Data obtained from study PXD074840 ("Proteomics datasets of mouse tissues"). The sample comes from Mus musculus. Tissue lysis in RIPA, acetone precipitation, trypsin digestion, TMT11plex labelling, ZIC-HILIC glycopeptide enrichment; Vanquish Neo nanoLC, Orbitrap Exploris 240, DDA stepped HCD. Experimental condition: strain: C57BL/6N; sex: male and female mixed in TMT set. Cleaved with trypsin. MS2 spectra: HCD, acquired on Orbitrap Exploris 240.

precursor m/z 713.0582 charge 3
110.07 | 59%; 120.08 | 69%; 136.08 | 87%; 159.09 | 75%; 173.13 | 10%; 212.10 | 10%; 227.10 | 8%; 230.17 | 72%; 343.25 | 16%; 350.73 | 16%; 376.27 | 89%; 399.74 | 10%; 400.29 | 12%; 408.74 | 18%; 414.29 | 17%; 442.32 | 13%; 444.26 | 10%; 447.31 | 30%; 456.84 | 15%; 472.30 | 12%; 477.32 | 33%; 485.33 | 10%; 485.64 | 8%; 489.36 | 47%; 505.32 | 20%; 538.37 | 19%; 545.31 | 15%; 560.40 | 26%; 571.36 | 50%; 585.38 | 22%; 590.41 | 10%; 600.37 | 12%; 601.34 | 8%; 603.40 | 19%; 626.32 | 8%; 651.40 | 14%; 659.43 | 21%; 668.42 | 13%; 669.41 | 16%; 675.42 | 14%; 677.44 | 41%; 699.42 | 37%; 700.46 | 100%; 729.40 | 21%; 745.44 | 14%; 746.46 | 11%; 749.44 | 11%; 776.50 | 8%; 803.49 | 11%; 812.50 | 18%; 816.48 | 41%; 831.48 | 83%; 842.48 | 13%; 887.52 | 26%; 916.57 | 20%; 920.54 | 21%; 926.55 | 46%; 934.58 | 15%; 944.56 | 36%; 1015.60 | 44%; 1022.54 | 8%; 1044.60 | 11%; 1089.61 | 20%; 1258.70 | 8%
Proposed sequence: [+229.1629]-IAPSFAVESMEDALK[+229.1629]A, 0.90
Mods: a TMT 6/10/11-plex tag on the N-terminus and a TMT 6/10/11-plex tag on K15
Formula: C90[13C]8H159N19[15N]2O29S
Calculated mass: 2136.1542 Da
Error: -0.7 ppm
Bonds covered: 8 of 15
Protein match: Carbamoyl-phosphate synthase [ammonia], mitochondrial (Cps1, Q8C196)
Location: 561-576
Organism: Mus musculus
Measured neutral mass: 2136.153 Da
Annotated peaks: 120.08 Imm-F, 230.17 intact tag, 343.25 b1, 414.29 b2, 447.31 y2, 560.40 y3, 745.44 b5, 746.46 y5, 816.48 b6, 1044.60 b8